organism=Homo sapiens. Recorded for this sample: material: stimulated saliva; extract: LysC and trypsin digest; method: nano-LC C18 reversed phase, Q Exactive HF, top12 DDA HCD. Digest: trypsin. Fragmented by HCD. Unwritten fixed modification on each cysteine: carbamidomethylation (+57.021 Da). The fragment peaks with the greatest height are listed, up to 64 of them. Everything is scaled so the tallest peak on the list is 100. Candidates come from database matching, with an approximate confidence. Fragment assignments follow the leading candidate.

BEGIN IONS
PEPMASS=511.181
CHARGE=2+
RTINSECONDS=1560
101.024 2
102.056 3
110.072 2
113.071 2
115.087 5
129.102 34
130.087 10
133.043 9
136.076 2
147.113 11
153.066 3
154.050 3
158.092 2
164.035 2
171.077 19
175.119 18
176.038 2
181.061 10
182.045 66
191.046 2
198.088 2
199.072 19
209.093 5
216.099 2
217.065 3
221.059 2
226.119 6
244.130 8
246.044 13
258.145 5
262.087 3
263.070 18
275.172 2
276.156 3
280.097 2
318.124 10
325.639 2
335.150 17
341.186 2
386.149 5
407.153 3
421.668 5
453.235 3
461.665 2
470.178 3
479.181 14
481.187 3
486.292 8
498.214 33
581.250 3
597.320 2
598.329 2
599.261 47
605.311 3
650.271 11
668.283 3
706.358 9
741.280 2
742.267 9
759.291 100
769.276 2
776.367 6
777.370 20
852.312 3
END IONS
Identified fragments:
759.29  y5
599.26  y4
498.21  y3
199.07  b2-CH4SO
263.07  b2
175.12  y1
335.15  y2
479.18  parent-CH4SO 2+
318.12  y2-NH3
742.27  y5-NH3
133.04  imm C(cam)
481.19  y3-NH3
581.25  y4-H2O
262.09  int CT
741.28  y5-H2O
158.09  y1-NH3
136.08  imm Y
Interpretation: DM(+15.99)CTYCR
How sure: secure
Other possibilities: -
Formula: C38H60N12O15S3
Calculated mass: 1020.3463 Da
Explained intensity: 49%
Bond coverage: 5 of 6
Source protein: Sciellin (SCEL, O95171)
Protein positions: 619-625
Observed mass: 1020.347 Da
Residues whose order the peaks leave open: D1-M2